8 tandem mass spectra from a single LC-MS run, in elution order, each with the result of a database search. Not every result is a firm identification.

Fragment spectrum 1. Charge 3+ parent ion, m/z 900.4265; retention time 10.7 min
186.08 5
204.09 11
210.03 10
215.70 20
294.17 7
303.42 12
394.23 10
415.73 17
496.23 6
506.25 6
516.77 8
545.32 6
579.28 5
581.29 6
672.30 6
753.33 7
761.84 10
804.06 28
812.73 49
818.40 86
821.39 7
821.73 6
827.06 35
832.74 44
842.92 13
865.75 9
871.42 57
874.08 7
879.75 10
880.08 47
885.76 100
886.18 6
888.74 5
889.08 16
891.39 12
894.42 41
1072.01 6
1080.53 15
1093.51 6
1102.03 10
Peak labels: none made
Match: not identified

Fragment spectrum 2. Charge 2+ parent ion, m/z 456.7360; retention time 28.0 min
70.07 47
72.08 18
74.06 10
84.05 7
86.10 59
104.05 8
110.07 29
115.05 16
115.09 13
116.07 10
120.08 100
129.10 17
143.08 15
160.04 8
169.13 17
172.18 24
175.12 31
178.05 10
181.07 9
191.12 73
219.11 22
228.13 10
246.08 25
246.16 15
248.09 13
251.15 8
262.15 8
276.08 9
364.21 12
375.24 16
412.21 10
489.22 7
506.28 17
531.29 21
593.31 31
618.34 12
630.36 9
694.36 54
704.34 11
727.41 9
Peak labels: y1+ +R = 175.12; y2+ +S = 262.15; y3+ +L = 375.24; y4+ +M = 506.28; y5+ +S = 593.31; y6+ +T = 694.36; b2+ +AF = 219.11; y7-H2O++ = 412.21; a2+ = 191.12; immonium T = 74.06; immonium L/I = 86.10; immonium M = 104.05; immonium F = 120.08
Match: AFTSMLSR (prob. 95%)

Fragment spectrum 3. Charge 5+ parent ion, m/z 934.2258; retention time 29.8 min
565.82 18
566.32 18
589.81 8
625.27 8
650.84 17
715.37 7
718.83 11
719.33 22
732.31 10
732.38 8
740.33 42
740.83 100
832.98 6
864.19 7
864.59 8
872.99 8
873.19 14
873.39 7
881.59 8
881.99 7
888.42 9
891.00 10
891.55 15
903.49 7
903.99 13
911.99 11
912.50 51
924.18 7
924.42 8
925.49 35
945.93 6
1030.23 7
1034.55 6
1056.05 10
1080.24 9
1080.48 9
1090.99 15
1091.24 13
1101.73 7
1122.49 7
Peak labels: none made
Match: unknown

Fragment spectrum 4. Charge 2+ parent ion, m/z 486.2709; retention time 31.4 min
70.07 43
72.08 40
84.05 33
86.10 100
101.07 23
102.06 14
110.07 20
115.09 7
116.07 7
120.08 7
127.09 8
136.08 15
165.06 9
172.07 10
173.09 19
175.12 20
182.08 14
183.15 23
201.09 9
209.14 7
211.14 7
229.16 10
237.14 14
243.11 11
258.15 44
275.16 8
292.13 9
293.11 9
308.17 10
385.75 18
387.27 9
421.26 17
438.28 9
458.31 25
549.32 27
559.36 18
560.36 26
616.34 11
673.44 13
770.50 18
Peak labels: none made
Match: unidentified

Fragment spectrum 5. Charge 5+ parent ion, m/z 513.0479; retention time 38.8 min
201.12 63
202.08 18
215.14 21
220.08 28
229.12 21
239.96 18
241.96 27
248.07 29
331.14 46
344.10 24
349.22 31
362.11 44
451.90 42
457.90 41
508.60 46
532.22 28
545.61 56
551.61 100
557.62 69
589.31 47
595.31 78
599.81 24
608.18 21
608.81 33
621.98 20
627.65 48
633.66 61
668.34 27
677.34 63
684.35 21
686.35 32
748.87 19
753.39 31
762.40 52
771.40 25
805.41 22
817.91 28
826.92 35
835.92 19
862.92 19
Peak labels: y10++ = 686.35; y10+++ = 457.90; y12++ +GI = 771.40; y13++ +E = 835.92; y13+++ = 557.62; y14+++ +L = 595.31; y15+++ +D = 633.66; b3+ +AVC[+57.0215] = 331.14; b5+ +SN = 532.22; y5-H2O++ = 349.22; y9-H2O++ = 608.81; y12-H2O++ = 762.40; y13-H2O++ = 826.92; internal-DL-CO = 201.12; internal-SN = 202.08; internal-C[+57.0215]S-CO = 220.08; internal-DL = 229.12; internal-C[+57.0215]S = 248.07; internal-C[+57.0215]SN-H2O = 344.10; internal-C[+57.0215]SN = 362.11
Match: AVC[+57.0215]SNMDLEGIHQEFDRIRDR (prob. 90%)

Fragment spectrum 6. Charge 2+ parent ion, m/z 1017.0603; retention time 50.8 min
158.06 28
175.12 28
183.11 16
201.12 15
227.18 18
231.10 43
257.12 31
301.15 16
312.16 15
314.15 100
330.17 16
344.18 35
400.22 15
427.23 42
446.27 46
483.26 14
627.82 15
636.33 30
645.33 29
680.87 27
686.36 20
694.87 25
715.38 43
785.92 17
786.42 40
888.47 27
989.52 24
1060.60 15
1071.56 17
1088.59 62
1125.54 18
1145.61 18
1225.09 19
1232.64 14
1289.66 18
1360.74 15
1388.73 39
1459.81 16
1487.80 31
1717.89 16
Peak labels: none made
Match: none found

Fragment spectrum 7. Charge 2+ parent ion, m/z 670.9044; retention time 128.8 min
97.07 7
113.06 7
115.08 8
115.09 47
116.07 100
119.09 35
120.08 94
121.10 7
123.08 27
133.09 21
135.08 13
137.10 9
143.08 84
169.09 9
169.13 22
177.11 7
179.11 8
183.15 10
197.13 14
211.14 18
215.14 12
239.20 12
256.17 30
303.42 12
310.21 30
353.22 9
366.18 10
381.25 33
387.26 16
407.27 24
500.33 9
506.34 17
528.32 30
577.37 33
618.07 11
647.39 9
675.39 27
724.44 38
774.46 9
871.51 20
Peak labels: none made
Match: not identified

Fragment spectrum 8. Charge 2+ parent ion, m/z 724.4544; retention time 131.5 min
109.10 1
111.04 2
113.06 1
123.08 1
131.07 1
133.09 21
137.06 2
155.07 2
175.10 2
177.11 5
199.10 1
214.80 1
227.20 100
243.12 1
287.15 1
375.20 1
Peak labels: none made
Match: no confident match

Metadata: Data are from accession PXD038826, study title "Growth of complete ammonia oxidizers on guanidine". In terms of species, the sample is from Candidatus Nitrospira inopinata. The peptides result from digestion with trypsin. Instrument: Q Exactive HF; fragmentation: HCD.